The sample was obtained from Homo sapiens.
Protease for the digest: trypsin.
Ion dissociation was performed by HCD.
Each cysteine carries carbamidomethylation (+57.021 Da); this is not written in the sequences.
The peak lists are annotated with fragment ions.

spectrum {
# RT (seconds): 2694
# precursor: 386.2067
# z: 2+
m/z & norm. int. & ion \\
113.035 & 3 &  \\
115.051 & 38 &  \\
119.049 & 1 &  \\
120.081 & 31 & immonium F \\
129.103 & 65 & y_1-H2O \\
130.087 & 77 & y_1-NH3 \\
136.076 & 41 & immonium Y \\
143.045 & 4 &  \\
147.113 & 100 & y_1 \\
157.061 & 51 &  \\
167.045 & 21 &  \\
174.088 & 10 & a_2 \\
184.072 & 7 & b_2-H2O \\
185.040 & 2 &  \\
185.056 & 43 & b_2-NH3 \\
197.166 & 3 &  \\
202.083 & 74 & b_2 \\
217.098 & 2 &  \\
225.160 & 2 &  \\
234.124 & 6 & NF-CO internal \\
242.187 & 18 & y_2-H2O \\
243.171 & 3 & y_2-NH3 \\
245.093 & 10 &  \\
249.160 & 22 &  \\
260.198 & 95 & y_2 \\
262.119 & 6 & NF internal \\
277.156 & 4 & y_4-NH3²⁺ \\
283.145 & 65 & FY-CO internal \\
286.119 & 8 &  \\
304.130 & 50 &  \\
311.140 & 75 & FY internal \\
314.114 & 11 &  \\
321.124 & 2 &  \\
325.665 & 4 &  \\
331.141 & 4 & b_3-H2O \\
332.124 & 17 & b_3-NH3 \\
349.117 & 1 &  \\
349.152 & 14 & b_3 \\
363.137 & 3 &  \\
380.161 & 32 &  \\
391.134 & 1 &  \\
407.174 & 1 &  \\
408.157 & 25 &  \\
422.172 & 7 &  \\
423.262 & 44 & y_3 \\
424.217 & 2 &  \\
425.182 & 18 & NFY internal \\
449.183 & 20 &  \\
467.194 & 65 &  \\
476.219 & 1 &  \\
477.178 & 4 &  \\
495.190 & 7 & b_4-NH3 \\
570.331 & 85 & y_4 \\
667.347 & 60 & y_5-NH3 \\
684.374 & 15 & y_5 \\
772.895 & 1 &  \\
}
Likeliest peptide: SNFYIK
Confidence: very strong, 99%
Mods: none
Calculated mass: 770.3963 Da
Precursor error: +3.3 ppm
Observed mass: 770.399 Da
Residues whose order the peaks leave open: none